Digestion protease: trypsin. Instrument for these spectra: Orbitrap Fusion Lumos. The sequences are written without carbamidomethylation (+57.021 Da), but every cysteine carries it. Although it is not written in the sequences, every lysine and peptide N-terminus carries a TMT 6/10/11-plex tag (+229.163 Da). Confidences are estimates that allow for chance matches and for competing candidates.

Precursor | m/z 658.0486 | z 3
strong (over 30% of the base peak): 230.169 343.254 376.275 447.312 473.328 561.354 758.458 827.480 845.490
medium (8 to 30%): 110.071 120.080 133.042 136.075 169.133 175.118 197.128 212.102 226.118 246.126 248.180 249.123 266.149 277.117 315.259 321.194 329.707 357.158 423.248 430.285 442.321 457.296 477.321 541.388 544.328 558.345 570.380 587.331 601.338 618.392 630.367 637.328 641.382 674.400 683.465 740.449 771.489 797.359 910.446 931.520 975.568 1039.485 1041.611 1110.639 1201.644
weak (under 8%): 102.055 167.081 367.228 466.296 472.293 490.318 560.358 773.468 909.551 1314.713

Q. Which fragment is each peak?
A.
Imm-C(cam): 133.042
internal PV-CO: 169.133
internal PV: 197.128
internal PN: 212.102
intact tag: 230.169
a1+: 315.259
y4-NH3++: 321.194
y4++: 329.707
b1+: 343.254
internal PVC: 357.158
y1+: 376.275
b2+: 430.285
y2+: 447.312
y3-NH3+: 544.328
b3+: 558.345
y3+: 561.354
b4-H2O+: 641.382
b5-H2O+: 740.449
b5+: 758.458
y5+: 771.489
b6-H2O+: 827.480
b6+: 845.490
y6+: 931.520
b8+: 1041.611
b9+: 1201.644
b10+: 1314.713

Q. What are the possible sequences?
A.
- LSQTVSPVCLPNAK [almost certain, 99%]

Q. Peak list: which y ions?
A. y1, y2, y3, y4, y5 and y6.

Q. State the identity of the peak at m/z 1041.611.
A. Peak at m/z 1041.611, assigned b8+: the first 8 residues (LSQTVSPV), charge 1+.

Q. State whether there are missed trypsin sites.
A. Zero.

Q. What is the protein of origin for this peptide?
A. chymotrypsin (LOC101091168, A0ABI7W2C9), residues 221 to 234.